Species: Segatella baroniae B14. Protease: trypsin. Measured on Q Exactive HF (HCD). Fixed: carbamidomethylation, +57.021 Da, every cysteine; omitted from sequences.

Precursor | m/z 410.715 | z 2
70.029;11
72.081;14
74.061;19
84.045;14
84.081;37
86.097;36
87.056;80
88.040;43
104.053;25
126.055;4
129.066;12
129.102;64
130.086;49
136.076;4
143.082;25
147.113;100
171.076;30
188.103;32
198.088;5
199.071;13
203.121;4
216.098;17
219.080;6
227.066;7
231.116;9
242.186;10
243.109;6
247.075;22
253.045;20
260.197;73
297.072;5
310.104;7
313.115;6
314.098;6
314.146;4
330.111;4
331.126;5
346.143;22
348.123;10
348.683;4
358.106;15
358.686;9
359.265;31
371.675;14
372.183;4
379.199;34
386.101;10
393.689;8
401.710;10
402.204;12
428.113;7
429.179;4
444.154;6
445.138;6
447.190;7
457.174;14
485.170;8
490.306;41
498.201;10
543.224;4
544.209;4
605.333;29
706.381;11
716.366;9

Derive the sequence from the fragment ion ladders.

From precursor m/z 410.715 and charge 2+, the neutral mass comes to 819.415 Da.

The y series goes from the C-terminus, and its starting value is water plus a proton (19.018):
y1 147.113: +128.095 = K
y2 260.197: +113.084 = L/I
y3 359.265: +99.068 = V
y4 490.306: +131.041 = M
y5 605.333: +115.027 = D
y6 706.381: +101.048 = T
What remains between the final y ion and the whole peptide (MH+)? 114.04 = N

Starting from a proton (1.007), the b series reads from the N-terminus:
b2 216.098: +215.091 = possibly N + T, or Q + S
b3 331.126: +115.028 = D

So the match is NTDMVLK, and its mass works out to 819.416 Da. The masses do not tell L from I, so that choice is not read from the ladders.

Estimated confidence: 0.99
Assignments:
  147.113 y1
  87.056 a1
  260.197 y2
  129.102 y1-H2O
  130.086 y1-NH3
  88.040 imm D
  490.306 y4
  84.081 imm K-NH3
  86.097 imm L/I
  188.103 a2
  359.265 y3
  605.333 y5
  104.053 imm M
  247.075 internal-DM
  346.143 internal-DMV
  74.061 imm T
  216.098 b2
  72.081 imm V
  199.071 b2-NH3
  402.204 precursor-NH3 2+
  706.381 y6
  348.123 internal-TDM
  242.186 y2-H2O
  401.710 precursor-H2O 2+
  231.116 internal-MV
  447.190 internal-TDMV
  445.138 b4-NH3
  444.154 b4-H2O
  219.080 internal-DM-CO
  314.098 b3-NH3
  313.115 b3-H2O
  198.088 b2-H2O
  331.126 b3
  544.209 b5-NH3
  203.121 internal-MV-CO
  330.111 internal-TDM-H2O
  543.224 b5-H2O